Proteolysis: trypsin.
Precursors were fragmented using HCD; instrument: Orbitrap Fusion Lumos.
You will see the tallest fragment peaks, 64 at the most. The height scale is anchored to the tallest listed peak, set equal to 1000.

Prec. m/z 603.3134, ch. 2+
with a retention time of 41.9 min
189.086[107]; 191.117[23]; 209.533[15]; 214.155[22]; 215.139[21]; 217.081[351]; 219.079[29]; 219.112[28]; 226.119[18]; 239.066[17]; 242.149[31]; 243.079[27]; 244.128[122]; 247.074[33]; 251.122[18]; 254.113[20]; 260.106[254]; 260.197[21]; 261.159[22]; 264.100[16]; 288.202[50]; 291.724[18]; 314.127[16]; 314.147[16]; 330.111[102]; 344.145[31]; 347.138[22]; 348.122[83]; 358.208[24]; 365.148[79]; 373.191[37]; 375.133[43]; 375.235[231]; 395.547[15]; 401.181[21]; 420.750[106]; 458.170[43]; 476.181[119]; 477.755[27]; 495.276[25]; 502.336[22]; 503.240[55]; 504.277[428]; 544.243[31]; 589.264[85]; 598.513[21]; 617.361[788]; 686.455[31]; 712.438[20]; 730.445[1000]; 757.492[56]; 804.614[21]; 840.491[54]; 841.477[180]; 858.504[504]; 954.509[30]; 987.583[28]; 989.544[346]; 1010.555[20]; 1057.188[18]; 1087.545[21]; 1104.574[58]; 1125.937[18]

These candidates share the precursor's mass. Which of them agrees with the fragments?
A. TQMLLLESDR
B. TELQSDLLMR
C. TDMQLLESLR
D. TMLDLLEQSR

The answer is TDMQLLESLR, option C. b and y ions matched: 1 for A, 1 for B, 13 for C and 1 for D.

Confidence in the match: 0.99
Fragment ions: 189.086 = a2, 214.155 = QL-CO internal, 217.081 = b2, 219.079 = DM-CO internal, 242.149 = QL internal, 247.074 = DM internal, 260.106 = MQ internal, 288.202 = y2, 330.111 = b3-H2O, 348.122 = b3, 358.208 = y3-NH3, 373.191 = MQL internal, 375.133 = DMQ internal, 375.235 = y3, 420.750 = y7-H2O++, 458.170 = b4-H2O, 476.181 = b4, 495.276 = y8++, 504.277 = y4, 589.264 = b5, 617.361 = y5, 712.438 = y6-H2O, 730.445 = y6, 840.491 = y7-H2O, 841.477 = y7-NH3, 858.504 = y7, 989.544 = y8, 1087.545 = y9-NH3, 1104.574 = y9